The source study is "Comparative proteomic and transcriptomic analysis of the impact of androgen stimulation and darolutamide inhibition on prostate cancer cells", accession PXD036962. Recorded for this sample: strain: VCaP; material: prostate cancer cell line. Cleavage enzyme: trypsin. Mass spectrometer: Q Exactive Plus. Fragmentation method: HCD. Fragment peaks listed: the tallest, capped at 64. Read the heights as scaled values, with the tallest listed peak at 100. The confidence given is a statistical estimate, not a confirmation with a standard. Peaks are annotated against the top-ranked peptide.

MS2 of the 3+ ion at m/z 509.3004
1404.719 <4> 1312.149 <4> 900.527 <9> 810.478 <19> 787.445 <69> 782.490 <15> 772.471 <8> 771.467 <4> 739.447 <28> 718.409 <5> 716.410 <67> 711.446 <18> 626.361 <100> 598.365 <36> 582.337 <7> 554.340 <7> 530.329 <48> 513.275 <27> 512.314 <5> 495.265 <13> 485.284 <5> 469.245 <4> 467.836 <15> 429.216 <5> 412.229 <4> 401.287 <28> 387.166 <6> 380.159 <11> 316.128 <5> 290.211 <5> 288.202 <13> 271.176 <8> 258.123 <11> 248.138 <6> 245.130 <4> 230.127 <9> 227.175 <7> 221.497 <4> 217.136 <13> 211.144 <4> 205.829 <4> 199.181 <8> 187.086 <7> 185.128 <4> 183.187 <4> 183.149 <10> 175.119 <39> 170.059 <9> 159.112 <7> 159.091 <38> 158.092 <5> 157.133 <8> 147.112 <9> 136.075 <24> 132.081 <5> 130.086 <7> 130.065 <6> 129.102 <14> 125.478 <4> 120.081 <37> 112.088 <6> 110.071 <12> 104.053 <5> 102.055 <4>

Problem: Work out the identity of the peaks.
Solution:
mz,ion
626.361,b6
787.445,y6
716.410,y5
530.329,y4
175.119,y1
159.091,Imm-W
598.365,a6
401.287,y3
739.447,b7
513.275,b5
810.478,b8
711.446,a7
782.490,a8
288.202,y2
495.265,b5-H2O
258.123,internal-AW
900.527,y7
230.127,internal-AW-CO
157.133,internal-IA-CO
199.181,internal-LI-CO
271.176,y2-NH3
227.175,internal-LI
387.166,internal-AWE
112.088,Imm-R-NH3
248.138,b5-H2O²⁺
316.128,internal-WE
158.092,y1-NH3
485.284,a5
512.314,y4-H2O
429.216,internal-WEL
185.128,internal-IA
102.055,Imm-E
412.229,b4

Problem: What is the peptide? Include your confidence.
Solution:
* RPSATLIAWELLR 0.99